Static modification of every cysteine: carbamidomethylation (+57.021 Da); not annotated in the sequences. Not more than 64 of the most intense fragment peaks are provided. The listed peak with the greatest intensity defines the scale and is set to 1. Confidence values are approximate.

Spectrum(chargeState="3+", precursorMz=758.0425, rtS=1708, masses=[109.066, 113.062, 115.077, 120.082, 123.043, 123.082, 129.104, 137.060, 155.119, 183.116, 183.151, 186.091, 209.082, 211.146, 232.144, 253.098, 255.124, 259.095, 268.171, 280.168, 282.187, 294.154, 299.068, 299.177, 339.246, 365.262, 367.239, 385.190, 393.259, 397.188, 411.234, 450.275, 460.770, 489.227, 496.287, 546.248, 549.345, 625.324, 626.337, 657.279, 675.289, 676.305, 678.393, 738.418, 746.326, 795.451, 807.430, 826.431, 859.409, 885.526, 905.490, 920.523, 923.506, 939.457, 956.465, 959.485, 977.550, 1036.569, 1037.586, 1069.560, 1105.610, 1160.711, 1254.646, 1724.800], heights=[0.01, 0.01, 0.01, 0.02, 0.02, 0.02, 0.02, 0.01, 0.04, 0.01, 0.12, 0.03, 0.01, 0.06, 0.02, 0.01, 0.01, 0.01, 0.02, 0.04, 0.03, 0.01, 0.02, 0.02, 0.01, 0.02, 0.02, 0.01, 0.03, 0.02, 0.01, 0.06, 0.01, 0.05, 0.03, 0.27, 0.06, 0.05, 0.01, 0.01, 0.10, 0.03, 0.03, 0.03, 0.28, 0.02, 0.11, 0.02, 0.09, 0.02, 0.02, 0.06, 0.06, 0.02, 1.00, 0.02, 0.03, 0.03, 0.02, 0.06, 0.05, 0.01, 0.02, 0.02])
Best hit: S[+79.9663]LPLGVEELGQLPLAEGPCGR
Match probability: 99%
Chemical formula: C95H159N26O34PS; Error: +3.8 ppm; Share of listed intensity explained: 76%; Protein match: Regulator of G-protein signaling 14 (Rgs14, P97492)
Fragment matches:
183.12 b2-98
183.15 internal LP-28
211.15 internal LP
232.14 y2
253.10 a2
259.10 internal EE
280.17 b3-98
367.24 internal PLGV
450.28 b5-98
489.23 y4
546.25 y5
549.35 b6-98
625.32 internal PLGVEE
657.28 y6-18
675.29 y6
678.39 b7-98
746.33 y7
807.43 b8-98
859.41 y8
920.52 b9-98
956.47 y9
1069.56 y10
1105.61 b11-98
1254.65 y12

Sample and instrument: Sample: Mus musculus. Sample conditions: strain: D10.G4.1 T cell line; material: CD4+ T cells; time: 10 min; medium: RPMI 1640 with 10% fetal bovine serum and IL-2; extract: Fe-NTA phosphopeptide enrichment of tryptic digest. Digestion of the proteins employed trypsin. MS/MS acquired on Q Exactive HF.